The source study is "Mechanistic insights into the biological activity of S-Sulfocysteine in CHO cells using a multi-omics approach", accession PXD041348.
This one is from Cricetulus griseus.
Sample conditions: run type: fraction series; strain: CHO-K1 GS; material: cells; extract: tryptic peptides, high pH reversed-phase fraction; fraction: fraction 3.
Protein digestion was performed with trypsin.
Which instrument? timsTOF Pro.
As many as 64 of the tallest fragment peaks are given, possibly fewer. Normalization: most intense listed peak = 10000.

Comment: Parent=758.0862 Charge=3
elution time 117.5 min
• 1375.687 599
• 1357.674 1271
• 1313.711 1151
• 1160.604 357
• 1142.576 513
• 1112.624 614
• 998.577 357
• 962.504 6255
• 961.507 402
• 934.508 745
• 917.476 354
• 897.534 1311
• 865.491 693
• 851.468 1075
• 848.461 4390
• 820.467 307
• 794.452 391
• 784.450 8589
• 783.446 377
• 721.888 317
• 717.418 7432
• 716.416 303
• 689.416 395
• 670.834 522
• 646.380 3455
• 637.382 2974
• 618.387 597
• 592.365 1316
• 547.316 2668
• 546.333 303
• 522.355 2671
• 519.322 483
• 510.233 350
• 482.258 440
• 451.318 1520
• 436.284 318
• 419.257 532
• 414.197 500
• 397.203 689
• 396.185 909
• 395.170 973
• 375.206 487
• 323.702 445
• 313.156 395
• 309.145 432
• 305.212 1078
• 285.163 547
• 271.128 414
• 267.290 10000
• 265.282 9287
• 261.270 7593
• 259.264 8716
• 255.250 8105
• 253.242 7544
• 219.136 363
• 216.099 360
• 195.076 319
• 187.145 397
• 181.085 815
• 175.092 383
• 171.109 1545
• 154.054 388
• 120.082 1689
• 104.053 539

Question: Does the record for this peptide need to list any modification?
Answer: Yes (a TMTpro tag on the N-terminus and a TMTpro tag on K15).

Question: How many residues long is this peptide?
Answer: 15 amino acid residues.

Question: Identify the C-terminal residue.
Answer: Lysine (K)

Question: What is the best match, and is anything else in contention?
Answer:
#1 (tmtpro)-NQVAMNPTNTIFDAK(tmtpro) (confidence 0.90)

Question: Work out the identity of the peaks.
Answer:
y4: 784.450
b4: 717.418
b6: 962.504
b5: 848.461
b3: 646.380
y3: 637.382
y2: 522.355
b2: 547.316
immonium F: 120.082
y1: 451.318
y5: 897.534
b10-H2O: 1357.674
tag ion: 305.212
a6: 934.508
y7: 1112.624
b10: 1375.687
a3: 618.387
immonium M: 104.053
b1: 419.257
int PTNT: 414.197
a2: 519.322
int TN: 216.099
y6: 998.577
b8: 1160.604
a5: 820.467